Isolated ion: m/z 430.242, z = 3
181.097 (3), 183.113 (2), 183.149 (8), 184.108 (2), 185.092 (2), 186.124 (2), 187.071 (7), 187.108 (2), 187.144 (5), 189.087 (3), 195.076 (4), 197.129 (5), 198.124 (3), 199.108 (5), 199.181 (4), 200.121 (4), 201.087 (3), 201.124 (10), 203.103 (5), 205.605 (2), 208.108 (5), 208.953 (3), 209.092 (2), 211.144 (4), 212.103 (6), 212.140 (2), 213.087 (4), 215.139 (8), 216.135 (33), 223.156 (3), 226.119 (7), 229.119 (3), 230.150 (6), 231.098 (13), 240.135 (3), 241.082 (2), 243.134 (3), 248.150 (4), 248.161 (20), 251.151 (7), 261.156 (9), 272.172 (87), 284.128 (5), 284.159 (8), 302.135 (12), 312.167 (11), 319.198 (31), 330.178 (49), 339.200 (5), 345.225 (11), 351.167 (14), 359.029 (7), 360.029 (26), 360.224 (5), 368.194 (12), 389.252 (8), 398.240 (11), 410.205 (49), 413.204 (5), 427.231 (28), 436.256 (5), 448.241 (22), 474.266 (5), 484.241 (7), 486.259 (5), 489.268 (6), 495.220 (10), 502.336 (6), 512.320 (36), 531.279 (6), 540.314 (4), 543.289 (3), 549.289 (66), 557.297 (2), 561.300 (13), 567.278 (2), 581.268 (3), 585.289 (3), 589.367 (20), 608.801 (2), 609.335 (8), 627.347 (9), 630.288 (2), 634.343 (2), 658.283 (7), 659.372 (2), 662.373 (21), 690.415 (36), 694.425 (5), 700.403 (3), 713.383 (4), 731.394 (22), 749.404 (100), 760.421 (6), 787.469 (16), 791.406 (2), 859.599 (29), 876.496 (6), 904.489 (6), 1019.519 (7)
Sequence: SKNPLSLTEATK (confidence 99%)
Mods: none
Chemical formula: C55H97N15O20
Calculated mass: 1287.7034 Da
Cleavages seen: 9 of 11
From protein: Nucleoporin NUP2 (NUP2, P32499)
Neutral mass: 1287.704 Da
Residues whose order the peaks leave open: S1-K2, T11-K12
Matched peaks: 183.113: LS-H2O internal; 183.149: PL-CO internal; 184.108: NP-CO internal; 187.144: LT-CO internal; 197.129: LT-H2O internal; 198.124: b2-H2O; 199.108: b2-NH3; 201.087: EA internal; 201.124: LS internal; 203.103: TE-CO internal; 205.605: b4-NH3++; 211.144: PL internal; 212.103: NP internal; 213.087: TE-H2O internal; 215.139: LT internal; 216.135: b2; 230.150: y2-H2O; 231.098: TE internal; 248.161: y2; 302.135: TEA internal; 312.167: b3-H2O; 319.198: y3; 330.178: b3; 410.205: b4-NH3; 427.231: b4; 448.241: y4; 512.320: a5; 531.279: y5-H2O; 540.314: b5; 549.289: y5; 609.335: b6-H2O; 627.347: b6; 662.373: y6; 731.394: y7-H2O; 749.404: y7

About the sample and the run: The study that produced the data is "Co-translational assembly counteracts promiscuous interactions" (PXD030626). The sample is from Saccharomyces cerevisiae. Sample conditions: material: affinity pull-down eluate. Proteolysis: trypsin. Instrument: Orbitrap Fusion Lumos. Fragment peaks have been charge-reduced to 1+ wherever their charge could be determined.